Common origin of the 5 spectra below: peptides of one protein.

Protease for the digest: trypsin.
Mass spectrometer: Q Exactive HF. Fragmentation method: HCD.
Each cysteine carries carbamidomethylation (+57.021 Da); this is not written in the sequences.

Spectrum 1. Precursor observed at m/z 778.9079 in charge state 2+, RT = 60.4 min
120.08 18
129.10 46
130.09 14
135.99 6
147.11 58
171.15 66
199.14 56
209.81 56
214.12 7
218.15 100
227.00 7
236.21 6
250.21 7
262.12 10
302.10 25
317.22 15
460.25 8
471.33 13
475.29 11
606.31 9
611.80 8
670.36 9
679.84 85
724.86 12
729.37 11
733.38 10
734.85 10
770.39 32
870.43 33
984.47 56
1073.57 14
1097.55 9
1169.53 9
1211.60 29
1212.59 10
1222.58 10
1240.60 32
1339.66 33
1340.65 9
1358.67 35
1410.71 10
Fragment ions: 147.11 y_1 | 218.15 y_2 | 317.22 y_3 | 475.29 y_5 | 733.38 y_7 | 870.43 y_8 | 984.47 y_9 | 1097.55 y_10 | 1211.60 y_11 | 606.31 y_11^2 | 1358.67 y_12 | 679.84 y_12^2 | 729.37 y_13^2 | 199.14 b_2 | 460.25 b_4 | 1240.60 b_11 | 1339.66 b_12 | 1410.71 b_13 | 129.10 y_1-H2O | 130.09 y_1-NH3 | 1340.65 y_12-H2O | 670.36 b_6-NH3 | 1222.58 b_11-H2O | 611.80 b_11-H2O^2 | 171.15 a_2 | 770.39 precursor-NH3^2 | 120.08 imm(F)
Interpretation: VVFNLNHEESAVAK, near certain, 99%

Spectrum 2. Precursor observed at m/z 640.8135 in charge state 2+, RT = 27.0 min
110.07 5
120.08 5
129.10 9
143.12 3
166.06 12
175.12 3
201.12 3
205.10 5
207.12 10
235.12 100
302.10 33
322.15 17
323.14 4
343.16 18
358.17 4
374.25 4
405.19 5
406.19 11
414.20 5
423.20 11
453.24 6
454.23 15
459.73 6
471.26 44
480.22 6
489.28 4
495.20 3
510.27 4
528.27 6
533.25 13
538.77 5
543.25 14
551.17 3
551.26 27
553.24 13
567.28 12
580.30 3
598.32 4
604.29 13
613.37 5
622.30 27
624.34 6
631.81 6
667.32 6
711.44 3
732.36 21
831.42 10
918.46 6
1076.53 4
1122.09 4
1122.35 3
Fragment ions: 175.12 y_1 | 374.25 y_3 | 489.28 y_4 | 732.36 y_6 | 831.42 y_7 | 918.46 y_8 | 459.73 y_8^2 | 510.27 y_9^2 | 1076.53 y_10 | 538.77 y_10^2 | 567.28 y_11^2 | 205.10 b_2 | 358.17 y_6-NH3^2 | 631.81 precursor-H2O^2 | 120.08 imm(F)
Interpretation: FGGTSVQDDKAR, near certain, 99%

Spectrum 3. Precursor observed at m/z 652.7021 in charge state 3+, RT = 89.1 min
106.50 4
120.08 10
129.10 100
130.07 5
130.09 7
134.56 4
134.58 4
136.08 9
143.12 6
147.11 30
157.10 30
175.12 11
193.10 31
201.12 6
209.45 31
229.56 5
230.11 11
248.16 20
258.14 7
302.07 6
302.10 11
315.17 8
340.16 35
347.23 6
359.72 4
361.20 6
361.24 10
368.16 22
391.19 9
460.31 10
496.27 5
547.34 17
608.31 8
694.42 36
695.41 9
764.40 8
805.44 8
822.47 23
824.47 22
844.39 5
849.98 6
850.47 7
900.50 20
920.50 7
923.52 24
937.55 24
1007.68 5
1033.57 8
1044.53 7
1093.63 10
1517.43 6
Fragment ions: 147.11 y_1 | 248.16 y_2 | 361.24 y_3 | 460.31 y_4 | 547.34 y_5 | 694.42 y_6 | 822.47 y_7 | 923.52 y_8 | 1093.63 y_10 | 849.98 y_16^2 | 900.50 y_17^2 | 157.10 b_2 | 258.14 b_3 | 315.17 b_4 | 764.40 b_8 | 920.50 b_10 | 1033.57 b_11 | 130.09 y_1-NH3 | 805.44 y_7-NH3 | 129.10 a_2 | 201.12 int. VT | 230.11 int. TQ | 120.08 imm(F)
Interpretation: GVTGIAHQVGLTQFSVLTK, near certain, 99%

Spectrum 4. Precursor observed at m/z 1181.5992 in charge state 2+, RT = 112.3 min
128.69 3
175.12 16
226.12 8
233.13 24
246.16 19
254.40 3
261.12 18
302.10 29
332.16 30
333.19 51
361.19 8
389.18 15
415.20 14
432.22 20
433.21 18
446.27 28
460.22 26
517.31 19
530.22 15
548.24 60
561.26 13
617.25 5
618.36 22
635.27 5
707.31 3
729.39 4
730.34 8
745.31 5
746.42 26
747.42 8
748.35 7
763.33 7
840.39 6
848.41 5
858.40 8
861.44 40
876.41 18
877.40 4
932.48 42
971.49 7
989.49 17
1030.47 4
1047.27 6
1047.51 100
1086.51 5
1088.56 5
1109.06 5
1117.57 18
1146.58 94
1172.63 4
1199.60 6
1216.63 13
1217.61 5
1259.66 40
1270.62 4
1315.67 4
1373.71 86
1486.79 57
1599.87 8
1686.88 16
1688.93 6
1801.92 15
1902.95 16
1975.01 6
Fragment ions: 175.12 y_1 | 246.16 y_2 | 333.19 y_3 | 446.27 y_4 | 517.31 y_5 | 618.36 y_6 | 746.42 y_7 | 861.44 y_8 | 932.48 y_9 | 1047.51 y_10 | 1146.58 y_11 | 1259.66 y_12 | 1373.71 y_13 | 1486.79 y_14 | 1599.87 y_15 | 1686.88 y_16 | 1801.92 y_17 | 1902.95 y_18 | 1117.57 y_21^2 | 226.12 b_3 | 389.18 b_4 | 460.22 b_5 | 561.26 b_6 | 763.33 b_8 | 876.41 b_9 | 989.49 b_10 | 1216.63 b_12 | 1315.67 b_13 | 729.39 y_7-NH3 | 1030.47 y_10-NH3 | 1109.06 y_21-NH3^2 | 745.31 b_8-H2O | 858.40 b_9-H2O | 971.49 b_10-H2O | 1086.51 b_11-NH3 | 1199.60 b_12-NH3 | 361.19 a_4 | 432.22 a_5 | 233.13 int. PY-CO | 261.12 int. PY | 302.10 int. DAD | 332.16 int. APY | 433.21 int. PYAT | 548.24 int. PYATD | 635.27 int. PYATDS
Interpretation: GAPYATDSLLNLVDADQTALSAR, near certain, 99%

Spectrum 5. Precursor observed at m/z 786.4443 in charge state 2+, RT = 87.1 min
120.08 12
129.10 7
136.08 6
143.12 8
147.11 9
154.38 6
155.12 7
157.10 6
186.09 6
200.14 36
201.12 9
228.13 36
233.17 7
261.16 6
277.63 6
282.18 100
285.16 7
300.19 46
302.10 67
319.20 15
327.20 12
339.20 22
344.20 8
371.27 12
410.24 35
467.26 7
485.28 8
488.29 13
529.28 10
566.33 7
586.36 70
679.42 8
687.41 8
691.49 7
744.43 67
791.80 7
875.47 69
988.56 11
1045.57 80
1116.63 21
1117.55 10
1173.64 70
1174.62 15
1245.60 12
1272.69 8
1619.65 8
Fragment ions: 147.11 y_1 | 319.20 y_3 | 586.36 y_6 | 687.41 y_7 | 744.43 y_8 | 875.47 y_9 | 988.56 y_10 | 1045.57 y_11 | 1116.63 y_12 | 1173.64 y_13 | 1272.69 y_14 | 300.19 b_3 | 129.10 y_1-H2O | 200.14 y_2-H2O | 201.12 y_2-NH3 | 282.18 b_3-H2O | 566.33 b_7-H2O | 679.42 b_8-H2O | 157.10 int. VG | 186.09 int. GAG | 228.13 int. VGA | 285.16 int. VGAG
Interpretation: VSIVGAGIMGTPGITAK, near certain, 99%

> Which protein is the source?
Aspartokinase (BSQ49_07525, A0A3S6QPS7, Liquorilactobacillus hordei).

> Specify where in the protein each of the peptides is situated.
FGGTSVQDDKAR (8-19), GAPYATDSLLNLVDADQTALSAR (47-69), GVTGIAHQVGLTQFSVLTK (259-277), VVFNLNHEESAVAK (305-318), VSIVGAGIMGTPGITAK (337-353).

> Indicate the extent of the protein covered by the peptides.
In residues: 85 of 399, or 21%.